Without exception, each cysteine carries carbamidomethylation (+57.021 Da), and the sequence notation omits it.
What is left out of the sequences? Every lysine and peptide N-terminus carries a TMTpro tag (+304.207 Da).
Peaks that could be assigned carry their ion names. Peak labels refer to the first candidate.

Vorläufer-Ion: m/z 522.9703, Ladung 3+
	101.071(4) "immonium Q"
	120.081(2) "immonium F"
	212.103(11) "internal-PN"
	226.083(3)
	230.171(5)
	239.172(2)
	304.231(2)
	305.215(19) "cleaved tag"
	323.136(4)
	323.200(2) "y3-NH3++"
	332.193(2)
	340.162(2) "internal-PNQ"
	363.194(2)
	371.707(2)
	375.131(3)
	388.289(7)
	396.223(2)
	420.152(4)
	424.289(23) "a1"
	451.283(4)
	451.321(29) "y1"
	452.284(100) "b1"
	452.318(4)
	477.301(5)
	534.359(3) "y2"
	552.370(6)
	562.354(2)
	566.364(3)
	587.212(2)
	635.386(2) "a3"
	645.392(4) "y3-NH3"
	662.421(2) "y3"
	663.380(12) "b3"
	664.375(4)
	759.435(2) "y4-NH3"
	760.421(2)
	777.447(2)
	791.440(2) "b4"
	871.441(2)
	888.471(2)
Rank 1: FPNQNQT(-18.01)K
How sure: 0.55
Neutral mass: 1565.889 Da

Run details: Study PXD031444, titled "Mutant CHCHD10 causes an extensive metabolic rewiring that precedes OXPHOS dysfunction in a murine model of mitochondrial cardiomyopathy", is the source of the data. Species of origin: Mus musculus. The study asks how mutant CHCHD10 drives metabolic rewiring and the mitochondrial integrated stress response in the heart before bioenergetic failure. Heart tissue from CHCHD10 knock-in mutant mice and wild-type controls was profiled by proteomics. Recorded for this sample: material: heart. For digestion, trypsin was used. Acquisition: HCD on Orbitrap Fusion Lumos.